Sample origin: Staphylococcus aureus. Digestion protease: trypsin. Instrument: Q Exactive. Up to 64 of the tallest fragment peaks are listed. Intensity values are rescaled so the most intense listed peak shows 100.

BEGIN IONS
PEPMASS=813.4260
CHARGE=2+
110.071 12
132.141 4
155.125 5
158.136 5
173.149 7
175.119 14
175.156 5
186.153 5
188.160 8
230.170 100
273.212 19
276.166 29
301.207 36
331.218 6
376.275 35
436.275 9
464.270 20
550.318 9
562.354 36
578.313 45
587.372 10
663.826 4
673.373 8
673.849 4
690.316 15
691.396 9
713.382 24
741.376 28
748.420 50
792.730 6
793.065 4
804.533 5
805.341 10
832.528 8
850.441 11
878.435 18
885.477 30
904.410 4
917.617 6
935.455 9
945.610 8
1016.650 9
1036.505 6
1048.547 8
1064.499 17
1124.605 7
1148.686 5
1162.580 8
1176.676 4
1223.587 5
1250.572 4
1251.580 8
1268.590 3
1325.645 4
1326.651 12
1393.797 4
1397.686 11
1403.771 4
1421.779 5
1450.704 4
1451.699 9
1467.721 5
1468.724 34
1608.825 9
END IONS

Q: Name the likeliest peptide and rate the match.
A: (tmt)-AYNYHGEWK(tmt)
Assignment confidence: 0.99
Alternative assignments: none in contention

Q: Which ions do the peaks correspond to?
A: imm. H (110.071), intact tag (230.170), a_1 (273.212), b_1 (301.207), y_1 (376.275), a_2 (436.275), b_2 (464.270), a_3 (550.318), y_2 (562.354), b_3 (578.313), y_3 (691.396), a_4 (713.382), b_4 (741.376), y_4 (748.420), a_5 (850.441), b_5 (878.435), y_5 (885.477), b_6 (935.455), a_7 (1036.505), y_6 (1048.547), b_7 (1064.499), y_7 (1162.580), b_8 (1250.572), y_8 (1325.645)

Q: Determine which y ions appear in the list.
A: y1, y2, y3, y4, y5, y6, y7 and y8.

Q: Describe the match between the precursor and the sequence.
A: Calculated m/z: 813.4275; error: -1.8 ppm.

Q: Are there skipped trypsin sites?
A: No.

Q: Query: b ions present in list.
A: b1, b2, b3, b4, b5, b6, b7 and b8.